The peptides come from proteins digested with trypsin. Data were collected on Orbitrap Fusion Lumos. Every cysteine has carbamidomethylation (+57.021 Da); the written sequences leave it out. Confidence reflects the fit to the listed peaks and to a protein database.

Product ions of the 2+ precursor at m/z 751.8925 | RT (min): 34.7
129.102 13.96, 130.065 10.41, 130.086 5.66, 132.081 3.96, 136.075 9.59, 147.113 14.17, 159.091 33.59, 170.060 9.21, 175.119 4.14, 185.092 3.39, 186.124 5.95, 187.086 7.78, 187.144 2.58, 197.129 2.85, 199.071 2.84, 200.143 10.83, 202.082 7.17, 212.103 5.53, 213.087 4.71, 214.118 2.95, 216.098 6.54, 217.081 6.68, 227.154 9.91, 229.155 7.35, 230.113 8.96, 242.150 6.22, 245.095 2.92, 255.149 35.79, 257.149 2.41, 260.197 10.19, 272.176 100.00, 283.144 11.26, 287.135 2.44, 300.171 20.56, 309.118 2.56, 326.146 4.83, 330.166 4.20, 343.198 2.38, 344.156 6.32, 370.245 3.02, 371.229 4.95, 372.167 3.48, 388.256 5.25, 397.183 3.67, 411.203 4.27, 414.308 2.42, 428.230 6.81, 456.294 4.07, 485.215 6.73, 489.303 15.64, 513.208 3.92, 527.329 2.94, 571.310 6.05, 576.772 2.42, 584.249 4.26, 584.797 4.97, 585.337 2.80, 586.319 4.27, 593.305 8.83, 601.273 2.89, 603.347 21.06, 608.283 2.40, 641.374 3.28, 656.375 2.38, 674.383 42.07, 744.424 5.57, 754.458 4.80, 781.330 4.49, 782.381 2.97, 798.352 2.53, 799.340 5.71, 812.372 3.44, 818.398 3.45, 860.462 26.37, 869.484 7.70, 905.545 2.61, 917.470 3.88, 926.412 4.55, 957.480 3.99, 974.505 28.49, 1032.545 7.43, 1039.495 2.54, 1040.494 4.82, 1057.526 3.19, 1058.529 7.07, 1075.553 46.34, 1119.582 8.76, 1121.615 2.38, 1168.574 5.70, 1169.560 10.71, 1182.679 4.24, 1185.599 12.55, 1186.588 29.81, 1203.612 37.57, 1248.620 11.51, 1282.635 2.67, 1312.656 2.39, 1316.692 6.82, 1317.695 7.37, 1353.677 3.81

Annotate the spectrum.
147.113 [y1]; 260.197 [y2]; 388.256 [y3]; 489.303 [y4]; 603.347 [y5]; 674.383 [y6]; 860.462 [y7]; 974.505 [y8]; 1075.553 [y9]; 1203.612 [y10]; 1316.692 [y11]; 300.171 [b2]; 428.230 [b3]; 129.102 [y1-H2O]; 130.086 [y1-NH3]; 370.245 [y3-H2O]; 371.229 [y3-NH3]; 585.337 [y5-H2O]; 586.319 [y5-NH3]; 656.375 [y6-H2O]; 957.480 [y8-NH3]; 1058.529 [y9-NH3]; 1185.599 [y10-H2O]; 1186.588 [y10-NH3]; 593.305 [y10-H2O²⁺]; 411.203 [b3-NH3]; 812.372 [b6-NH3]; 272.176 [a2]; 212.103 [int QT-H2O]; 216.098 [int TN]; 230.113 [int QT]; 242.150 [int IQ]; 287.135 [int ANT]; 326.146 [int QTN-H2O]; 343.198 [int IQT]; 344.156 [int QTN]; 372.167 [int NWA]; 159.091 [imm(W)]; 1317.695 [y11 13C]

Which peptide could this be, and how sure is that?
WIQTNWANTQIK (99%)

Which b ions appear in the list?
b2 and b3.

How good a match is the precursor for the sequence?
The calculated value is m/z 751.8912, and the resulting error is +1.8 ppm.

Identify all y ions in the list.
y1, y2, y3, y4, y5, y6, y7, y8, y9, y10 and y11.